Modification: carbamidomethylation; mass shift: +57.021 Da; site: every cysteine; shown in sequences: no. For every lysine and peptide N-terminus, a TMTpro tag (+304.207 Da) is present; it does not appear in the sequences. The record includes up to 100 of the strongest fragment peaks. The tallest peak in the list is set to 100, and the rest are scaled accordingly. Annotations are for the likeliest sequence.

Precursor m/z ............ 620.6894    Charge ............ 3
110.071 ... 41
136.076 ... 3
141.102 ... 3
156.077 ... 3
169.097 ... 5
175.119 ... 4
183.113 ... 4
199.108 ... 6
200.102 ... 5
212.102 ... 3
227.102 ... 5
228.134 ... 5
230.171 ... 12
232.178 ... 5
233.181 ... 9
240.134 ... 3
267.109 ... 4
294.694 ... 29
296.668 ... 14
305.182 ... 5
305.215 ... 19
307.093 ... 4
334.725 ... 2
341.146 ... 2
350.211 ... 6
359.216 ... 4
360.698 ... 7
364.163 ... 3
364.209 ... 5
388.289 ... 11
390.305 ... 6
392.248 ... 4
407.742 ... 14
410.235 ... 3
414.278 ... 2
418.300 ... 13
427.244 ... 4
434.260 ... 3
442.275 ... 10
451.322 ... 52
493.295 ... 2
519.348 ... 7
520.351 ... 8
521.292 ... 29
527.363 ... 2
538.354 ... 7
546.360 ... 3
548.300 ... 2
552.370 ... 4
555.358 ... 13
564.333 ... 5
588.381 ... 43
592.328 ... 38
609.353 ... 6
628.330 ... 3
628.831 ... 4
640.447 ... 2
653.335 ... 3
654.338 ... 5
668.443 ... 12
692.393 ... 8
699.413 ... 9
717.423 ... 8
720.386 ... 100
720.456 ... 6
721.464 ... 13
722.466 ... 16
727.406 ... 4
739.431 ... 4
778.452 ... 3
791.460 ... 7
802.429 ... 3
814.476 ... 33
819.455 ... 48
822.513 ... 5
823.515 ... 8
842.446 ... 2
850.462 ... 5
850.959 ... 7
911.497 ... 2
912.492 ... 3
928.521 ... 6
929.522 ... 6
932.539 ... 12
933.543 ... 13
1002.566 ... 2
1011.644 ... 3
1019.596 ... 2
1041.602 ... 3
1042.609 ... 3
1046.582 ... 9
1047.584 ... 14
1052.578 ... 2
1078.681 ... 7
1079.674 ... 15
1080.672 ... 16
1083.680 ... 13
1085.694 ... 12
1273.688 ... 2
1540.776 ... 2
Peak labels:
- 451.322: y1
- 588.381: y2
- 294.694: y2(2+)
- 717.423: y3
- 359.216: y3(2+)
- 814.476: y4
- 407.742: y4(2+)
- 928.521: y5
- 1041.602: y6
- 392.248: b1
- 521.292: b2
- 592.328: b3
- 720.386: b4
- 819.455: b5
- 932.539: b6
- 1046.582: b7
- 699.413: y3-18
- 350.211: y3-18(2+)
- 911.497: y5-17
- 802.429: b5-17
- 493.295: a2
- 564.333: a3
- 692.393: a4
- 791.460: a5
- 199.108: int(PE-28)
- 200.102: int(AQ)
- 212.102: int(NP)
- 227.102: int(PE)
- 228.134: int(QV)
- 267.109: int(EH)
- 341.146: int(NPE)
- 364.163: int(PEH)
- 110.071: Imm-H
- 305.215: tag ion
- 929.522: y5 M+1
- 933.543: b6 M+1
- 1042.609: y6 M+1
Peptide call: SEAQVLNPEHK
Confidence: near certain
Mods: only the fixed ones; Mass error: +3.5 ppm; Share of listed intensity explained: 60%; Organism: Homo sapiens; Observed mass: 1859.046 Da

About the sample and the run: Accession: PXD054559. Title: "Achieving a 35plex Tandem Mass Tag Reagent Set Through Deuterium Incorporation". Material from Homo sapiens was analysed. Sample conditions: material: cells. The digestion used trypsin. Acquired with HCD fragmentation.